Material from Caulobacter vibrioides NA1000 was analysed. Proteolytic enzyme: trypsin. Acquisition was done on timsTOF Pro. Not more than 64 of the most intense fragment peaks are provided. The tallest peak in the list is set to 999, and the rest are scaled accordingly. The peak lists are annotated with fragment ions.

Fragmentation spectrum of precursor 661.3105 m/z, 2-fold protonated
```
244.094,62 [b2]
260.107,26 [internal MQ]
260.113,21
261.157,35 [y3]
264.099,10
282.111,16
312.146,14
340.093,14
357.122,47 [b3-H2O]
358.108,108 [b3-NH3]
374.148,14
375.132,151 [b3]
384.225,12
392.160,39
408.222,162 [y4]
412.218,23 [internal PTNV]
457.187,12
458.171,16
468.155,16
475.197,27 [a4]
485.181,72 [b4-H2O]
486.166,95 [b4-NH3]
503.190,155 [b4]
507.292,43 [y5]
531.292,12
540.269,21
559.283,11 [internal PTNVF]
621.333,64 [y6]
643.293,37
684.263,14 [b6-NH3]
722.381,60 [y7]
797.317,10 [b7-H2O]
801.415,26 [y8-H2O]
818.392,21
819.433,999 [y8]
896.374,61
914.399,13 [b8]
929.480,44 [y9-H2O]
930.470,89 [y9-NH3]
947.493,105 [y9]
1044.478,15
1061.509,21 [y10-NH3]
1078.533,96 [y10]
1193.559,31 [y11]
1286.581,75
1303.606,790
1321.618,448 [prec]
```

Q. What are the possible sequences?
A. QDMQPTNVFGGK
How sure: 0.99
Other possibilities: none close